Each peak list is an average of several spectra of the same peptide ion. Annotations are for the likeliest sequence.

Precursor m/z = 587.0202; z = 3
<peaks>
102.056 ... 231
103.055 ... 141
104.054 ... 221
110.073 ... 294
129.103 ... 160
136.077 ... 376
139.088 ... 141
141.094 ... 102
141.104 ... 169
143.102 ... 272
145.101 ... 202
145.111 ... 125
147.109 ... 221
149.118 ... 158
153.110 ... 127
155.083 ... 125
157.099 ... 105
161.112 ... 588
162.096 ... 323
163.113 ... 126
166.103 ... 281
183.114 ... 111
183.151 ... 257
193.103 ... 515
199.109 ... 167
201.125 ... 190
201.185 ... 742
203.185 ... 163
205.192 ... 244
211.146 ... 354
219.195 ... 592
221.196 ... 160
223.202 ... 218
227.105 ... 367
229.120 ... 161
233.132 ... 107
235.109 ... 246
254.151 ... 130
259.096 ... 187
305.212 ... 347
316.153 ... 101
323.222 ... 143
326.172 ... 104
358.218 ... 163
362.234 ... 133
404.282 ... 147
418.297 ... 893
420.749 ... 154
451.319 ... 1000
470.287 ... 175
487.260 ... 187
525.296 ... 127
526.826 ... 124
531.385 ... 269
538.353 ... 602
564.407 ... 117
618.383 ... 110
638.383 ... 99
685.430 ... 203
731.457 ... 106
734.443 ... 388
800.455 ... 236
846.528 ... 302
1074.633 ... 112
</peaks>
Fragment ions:
* 451.32 = y1
* 538.35 = y2
* 685.43 = y3
* 800.46 = y4
* 418.30 = b1
* 531.39 = b2
* 846.53 = b5
* 1074.63 = b7
* 316.15 = int. ISD
* 305.21 = tag ion
Suggested sequence: [+304.2054]-IISDILDFSK[+304.2054] (99%)
Elemental formula: C67[13C]14H135N17[15N]2O23 | Intensity explained: 26% | Protein match: Sensor histidine kinase RcsC (rcsC, P0DMC5) | Location: 521-530 | Protein's organism: Escherichia coli | Order not shown by the fragments: S3-I5

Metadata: Material from Escherichia coli was analysed. Precursor fragmentation: HCD.